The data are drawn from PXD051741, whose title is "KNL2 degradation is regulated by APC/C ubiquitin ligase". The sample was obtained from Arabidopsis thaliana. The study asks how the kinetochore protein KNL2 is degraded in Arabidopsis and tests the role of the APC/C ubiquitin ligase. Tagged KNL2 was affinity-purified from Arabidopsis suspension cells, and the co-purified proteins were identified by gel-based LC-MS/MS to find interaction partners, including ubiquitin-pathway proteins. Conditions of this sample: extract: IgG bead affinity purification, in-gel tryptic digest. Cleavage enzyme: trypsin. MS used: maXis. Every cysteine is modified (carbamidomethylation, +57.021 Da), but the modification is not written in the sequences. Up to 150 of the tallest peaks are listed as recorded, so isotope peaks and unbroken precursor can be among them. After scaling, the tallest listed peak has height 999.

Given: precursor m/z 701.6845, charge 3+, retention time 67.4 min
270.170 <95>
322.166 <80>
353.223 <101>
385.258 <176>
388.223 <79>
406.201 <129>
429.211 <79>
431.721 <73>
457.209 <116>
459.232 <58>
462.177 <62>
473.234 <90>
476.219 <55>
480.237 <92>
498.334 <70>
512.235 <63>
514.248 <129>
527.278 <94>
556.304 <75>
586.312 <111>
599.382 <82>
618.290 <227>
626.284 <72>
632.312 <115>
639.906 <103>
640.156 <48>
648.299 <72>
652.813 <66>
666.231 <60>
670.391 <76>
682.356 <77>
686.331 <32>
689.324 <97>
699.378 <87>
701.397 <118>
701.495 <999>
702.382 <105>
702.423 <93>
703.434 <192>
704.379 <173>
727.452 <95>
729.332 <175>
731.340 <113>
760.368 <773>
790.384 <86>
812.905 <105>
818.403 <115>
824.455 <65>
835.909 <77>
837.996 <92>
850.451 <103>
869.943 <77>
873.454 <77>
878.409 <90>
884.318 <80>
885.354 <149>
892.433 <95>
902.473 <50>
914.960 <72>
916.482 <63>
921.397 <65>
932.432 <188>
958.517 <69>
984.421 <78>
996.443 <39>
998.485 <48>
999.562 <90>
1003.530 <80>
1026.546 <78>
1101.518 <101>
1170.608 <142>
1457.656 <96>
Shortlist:
#1 LYEAPDPFPALASIAEQDR | 90%
Modified residues: none | Molecular formula: C95H143N23O31 | Calculated monoisotopic mass: 2102.0320 Da | Share of listed intensity explained: 10% | Backbone bonds with an ion: 6 of 18 | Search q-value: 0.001 | Observed mass: 2102.032 Da
Peak labels:
b3 406.20
b4-H2O 459.23
y5 618.29
b6 689.32
y7 818.40
b10 1101.52
y11 1170.61